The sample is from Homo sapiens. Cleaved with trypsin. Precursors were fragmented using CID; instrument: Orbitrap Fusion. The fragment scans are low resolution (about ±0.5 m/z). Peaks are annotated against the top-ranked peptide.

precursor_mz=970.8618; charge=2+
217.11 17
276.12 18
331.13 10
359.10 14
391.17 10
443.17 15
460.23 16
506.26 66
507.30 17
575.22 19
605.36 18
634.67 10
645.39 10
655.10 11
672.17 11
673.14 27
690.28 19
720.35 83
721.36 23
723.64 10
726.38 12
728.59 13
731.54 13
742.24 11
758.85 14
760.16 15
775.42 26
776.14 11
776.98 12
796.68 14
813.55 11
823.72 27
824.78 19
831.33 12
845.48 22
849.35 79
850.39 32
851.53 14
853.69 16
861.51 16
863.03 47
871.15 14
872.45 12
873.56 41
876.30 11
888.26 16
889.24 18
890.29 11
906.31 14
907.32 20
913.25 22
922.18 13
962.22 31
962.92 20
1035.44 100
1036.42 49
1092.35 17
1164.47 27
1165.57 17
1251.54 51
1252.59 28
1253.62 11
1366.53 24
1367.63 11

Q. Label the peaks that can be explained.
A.
y(8) 1035.44
y(6) 720.35
y(7) 849.35
y(4) 506.26
y(10) 1251.54
y(8) iso1 1036.42
y(14)^2 863.03
y(7) iso1 850.39
precursor-H2O^2 962.22
y(10) iso1 1252.59
b(6)-NH3 673.14
y(9) 1164.47
y(11) 1366.53
y(6) iso1 721.36
b(6) 690.28
b(5) 575.22
y(5) 605.36
b(8)-NH3 889.24
y(2) 276.12
b(2) 217.11
y(9) iso1 1165.57
y(4) iso1 507.30
b(9) 1092.35
b(8)-H2O 888.26
b(4) 460.23
b(4)-NH3 443.17
b(7)-NH3 760.16
b(8) 906.31
y(7)-H2O 831.33
b(8)-NH3 iso1 890.29
b(6)-H2O 672.17
y(11) iso1 1367.63
b(3) 331.13
y(3) 391.17

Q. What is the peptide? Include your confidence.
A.
1) SENEDDSEWEDVDDEK: high

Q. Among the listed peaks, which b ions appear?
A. b2, b3, b4, b5, b6, b8 and b9.

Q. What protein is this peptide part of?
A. Protein LTV1 homolog (LTV1, Q96GA3), residues 182 to 197.

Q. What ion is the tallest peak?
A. m/z 1035.44 is due to y(8), that is, the last 8 residues (WEDVDDEK), charge 1+.

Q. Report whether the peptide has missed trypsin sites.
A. None.